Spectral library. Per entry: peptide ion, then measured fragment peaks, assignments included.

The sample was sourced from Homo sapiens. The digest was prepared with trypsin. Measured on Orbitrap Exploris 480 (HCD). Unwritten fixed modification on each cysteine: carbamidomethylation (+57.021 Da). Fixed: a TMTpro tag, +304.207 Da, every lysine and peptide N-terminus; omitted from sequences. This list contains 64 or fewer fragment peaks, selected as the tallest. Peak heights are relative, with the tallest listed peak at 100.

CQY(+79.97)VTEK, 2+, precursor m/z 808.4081
175.119 <5.2>
179.170 <3.9>
230.170 <19.5>
232.177 <8.2>
233.180 <17.1>
305.214 <32.6> whole tag
388.288 <15.2>
406.262 <4.3>
434.257 <6.4>
437.251 <6.4> a1
451.320 <39.7> y1
465.244 <16.7> b1
548.373 <9.2>
562.350 <8.2> y2-H2O
563.300 <3.6>
564.302 <4.6>
579.376 <4.3>
580.363 <11.8> y2
593.304 <19.7> b2
607.346 <4.9>
624.836 <5.3>
650.418 <3.9>
678.325 <20.0>
679.329 <100.0>
681.409 <29.3> y3
710.858 <8.2>
719.865 <3.6>
756.367 <4.8>
759.412 <5.7> parent-H3PO4^2
759.491 <12.0>
768.420 <35.1>
768.496 <4.8>
780.378 <52.1>
780.477 <15.0> y4
799.403 <7.7> parent-H2O^2
799.894 <3.4> parent-NH3^2
836.333 <23.7> b3
855.439 <10.4>
907.403 <9.3> a4
935.399 <20.4> b4
958.593 <3.7>
969.603 <3.9>
1018.440 <5.8> b5-H2O
1023.509 <3.5> y5
1036.443 <7.0> b5
1085.539 <5.5>
1134.549 <8.3> y6-NH3
1165.491 <11.2> b6
1293.556 <3.6>
1295.531 <5.7>
1311.608 <6.0>
1356.681 <3.2>
1357.668 <10.5>
1362.872 <3.6>
1374.688 <9.3>
1375.694 <16.4>
1378.708 <4.4>
1380.719 <4.2>
1381.721 <4.7>
1437.652 <7.9>
1454.667 <14.6>
1455.669 <27.0>
1458.677 <6.7>
1460.688 <8.6>
Chance of being right: 0.99

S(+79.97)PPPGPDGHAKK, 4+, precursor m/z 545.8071
110.071 <25.2> H immonium
153.102 <12.6>
167.118 <7.3>
169.097 <6.4>
175.119 <13.6>
181.097 <27.6>
195.087 <7.6>
195.112 <15.7>
196.107 <9.2>
209.092 <11.2>
222.150 <81.6>
224.102 <14.6>
224.140 <7.8>
230.170 <17.1>
233.180 <8.3>
236.148 <9.3>
248.194 <6.7>
252.134 <27.0> int PPG
270.677 <22.5>
278.150 <18.7>
305.214 <19.3> whole tag
319.665 <15.1>
321.191 <8.7>
323.216 <24.8>
349.186 <26.9> int PPPG
358.209 <10.1>
371.743 <22.6>
374.236 <63.3>
388.288 <13.5>
392.246 <16.8>
413.261 <35.7>
427.298 <51.7>
442.312 <16.6> y2^2
446.239 <19.6> int PPPGP
446.751 <13.2>
448.781 <17.4>
451.319 <55.1> y1
454.278 <10.2> y7^3
471.288 <28.9> b2-H3PO4
472.213 <13.5> b1
473.285 <7.9> y8^3
477.833 <27.8> y3^2
497.309 <19.9>
502.296 <13.8>
505.635 <12.1> y9^3
536.827 <39.9>
537.986 <10.8> y10^3
548.373 <59.7>
574.873 <27.8> y5^2
632.387 <8.1> y6^2
635.329 <6.6>
645.425 <100.0>
680.911 <17.4> y7^2
709.424 <21.0> y8^2
722.416 <12.0> b5-H3PO4
742.480 <23.0>
757.950 <30.3> y9^2
806.474 <11.4> y10^2
896.554 <8.0>
929.514 <17.3>
930.523 <31.3>
933.529 <14.3>
935.536 <16.3>
936.536 <20.2>
Chance of being right: 0.99

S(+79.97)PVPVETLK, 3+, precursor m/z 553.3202
110.071 <17.3>
120.081 <5.8>
169.134 <85.4>
175.119 <4.0>
185.056 <7.6>
187.144 <7.3>
195.113 <4.2>
197.128 <40.4>
203.067 <3.9>
222.150 <20.7>
224.067 <5.9>
224.102 <4.6>
230.170 <10.6>
233.180 <5.8>
242.077 <13.6>
248.194 <4.3>
271.685 <36.0>
288.204 <7.1>
298.176 <4.0>
305.215 <18.3> whole tag
320.674 <5.2>
323.226 <7.9>
326.171 <25.7> int PVE
326.709 <8.5>
353.191 <10.3>
374.236 <44.2>
388.287 <6.9>
392.247 <5.1>
404.283 <13.6>
409.206 <12.3>
427.220 <8.8> int PVET
427.299 <6.5>
442.273 <7.5>
451.320 <100.0> y1
471.287 <8.2> b2-H3PO4
472.213 <8.6> b1
505.285 <3.5>
519.308 <26.3>
542.362 <50.3>
548.372 <5.8>
555.357 <11.6>
560.372 <7.4>
564.403 <37.5> y2
570.356 <64.6> b3-H3PO4
588.368 <10.5>
640.337 <35.0> a3
648.353 <10.1>
665.451 <32.3> y3
668.334 <74.5> b3
687.361 <14.3>
700.431 <8.9>
705.374 <76.2>
705.449 <4.8>
748.418 <12.1>
766.478 <4.7> b5-H3PO4
776.411 <23.7>
776.487 <10.9> y4-H2O
794.495 <28.9> y4
833.422 <3.9>
875.560 <3.7> y5-H2O
893.564 <7.5> y5
948.453 <5.6>
978.561 <5.5>
1017.482 <5.8>
Chance of being right: 0.99

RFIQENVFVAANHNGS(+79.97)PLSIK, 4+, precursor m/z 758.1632
110.071 <100.0> H immonium
120.081 <23.9> F immonium
136.076 <7.6>
183.149 <7.8>
230.170 <11.9>
252.109 <13.2> int NH
258.145 <7.3>
280.166 <7.8>
305.215 <10.6> whole tag
323.225 <7.6>
378.152 <7.2>
388.288 <8.6>
418.298 <9.3>
439.604 <6.9>
448.277 <6.8>
451.320 <87.0> y1
475.322 <6.8>
489.788 <12.1> b5^2
546.809 <44.9> b6^2
548.373 <15.8>
564.404 <31.9> y2
568.352 <9.0>
582.346 <24.7>
588.404 <17.4>
596.343 <58.9> b7^2
611.001 <15.9> b13^3
628.340 <7.3>
643.342 <8.3>
649.017 <13.9> b14^3
651.435 <71.0> y3
655.879 <7.3>
659.441 <76.4>
662.350 <7.4>
668.024 <7.2> b15^3
669.878 <80.6> b8^2
679.684 <9.2>
685.356 <33.1>
687.398 <15.5>
691.030 <19.8>
704.445 <8.5> b3-NH3
708.377 <7.4>
719.412 <66.8> b9^2
729.411 <11.4>
729.660 <16.8>
730.441 <12.7>
730.516 <9.5>
733.918 <15.0>
734.167 <7.3>
754.931 <64.1> b10^2
764.519 <20.9> y4
778.743 <6.7>
784.413 <8.0>
790.449 <38.8> b11^2
847.470 <40.2> b12^2
861.572 <58.7> y5
926.180 <6.5>
930.603 <7.1>
987.616 <18.9> y7-H3PO4
1036.543 <7.8>
1092.616 <8.5> b6
1163.695 <7.3>
1191.680 <11.5> b7
1338.751 <8.3> b8
1437.819 <7.1> b9
Chance of being right: 0.99

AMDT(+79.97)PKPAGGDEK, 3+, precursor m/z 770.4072
110.071 <11.3>
155.081 <5.8>
159.092 <10.5>
175.119 <9.4>
179.170 <6.5>
224.103 <4.9>
230.171 <33.5>
232.177 <10.1>
233.181 <12.1>
305.214 <35.4> whole tag
348.257 <14.9> a1
376.252 <29.6> b1
388.288 <24.3>
451.320 <48.4> y1
461.304 <19.9>
502.367 <8.6> int PK-CO
507.290 <16.5> b2
522.359 <6.7>
530.364 <17.0> int PK
534.323 <6.4>
548.373 <13.9>
580.363 <33.7> y2
603.863 <10.4>
613.400 <5.7>
617.859 <15.6> b6-H3PO4^2
622.319 <47.4> b3
626.865 <15.4>
666.849 <6.9> b6^2
705.354 <86.9> b4-H3PO4
722.362 <5.6>
723.363 <8.5>
730.392 <4.9>
737.749 <30.9> parent-H3PO4^3
743.418 <7.2>
743.749 <33.4>
752.415 <7.7> y4
753.941 <51.6> y9^2
786.885 <5.8>
795.461 <7.4> y10-H3PO4^2
804.468 <9.2>
809.431 <18.1> y5
821.399 <8.1>
880.473 <12.0> y6
902.334 <5.3>
917.416 <6.3>
927.518 <7.4>
928.441 <5.4>
959.515 <6.3> y7-H2O
976.521 <5.4>
977.522 <100.0> y7
1021.479 <6.0>
1025.545 <10.4>
1026.055 <17.0>
1026.543 <15.1>
1034.559 <7.1>
1035.055 <11.7>
1073.578 <5.2>
1074.585 <5.7>
1345.749 <6.7>
1346.744 <8.2>
1349.748 <8.4>
1351.757 <10.5>
1888.954 <4.9>
1898.976 <6.8>
Chance of being right: 0.99

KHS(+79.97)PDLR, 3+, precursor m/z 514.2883
110.071 <5.9> H immonium
112.087 <6.9> R-NH3 immonium
115.087 <3.9>
116.071 <2.8>
156.113 <2.8>
157.109 <2.7> y1-H2O
158.092 <4.9> y1-NH3
175.119 <25.8> y1
230.170 <6.3>
233.180 <2.9>
271.177 <7.0> y2-NH3
288.182 <2.4>
288.203 <100.0> y2
305.215 <6.2> whole tag
369.263 <4.1> b1^2
385.898 <3.0>
388.289 <3.2>
419.168 <2.8>
437.791 <4.8> b2^2
451.320 <3.4>
461.947 <3.4>
465.285 <3.6>
467.624 <3.5>
468.292 <5.3>
472.301 <16.4> b3-H3PO4^2
481.307 <7.1>
481.629 <25.7> parent-H3PO4^3
487.631 <8.8>
487.990 <3.5>
488.831 <3.8>
500.283 <18.1> y4
569.305 <3.1> y5-H3PO4
576.377 <2.5>
577.380 <3.2>
578.339 <20.3> b5-H3PO4^2
587.347 <17.1>
632.862 <5.9>
635.377 <3.0>
641.373 <8.9>
641.870 <17.7>
643.375 <9.7>
643.877 <10.2>
644.380 <13.4>
650.873 <6.2>
652.887 <3.9>
653.387 <5.9>
706.362 <6.6> y6-H3PO4
783.460 <3.4>
786.470 <2.5>
787.472 <2.5>
994.540 <5.3>
995.541 <7.1>
998.554 <3.6>
999.553 <4.8>
1000.558 <5.3>
1014.552 <2.6>
1120.600 <6.6>
1122.599 <10.5>
1124.607 <4.3>
1126.626 <2.9>
1128.614 <5.2>
1130.632 <5.9>
1132.638 <7.4>
1134.632 <7.0>
Chance of being right: 0.99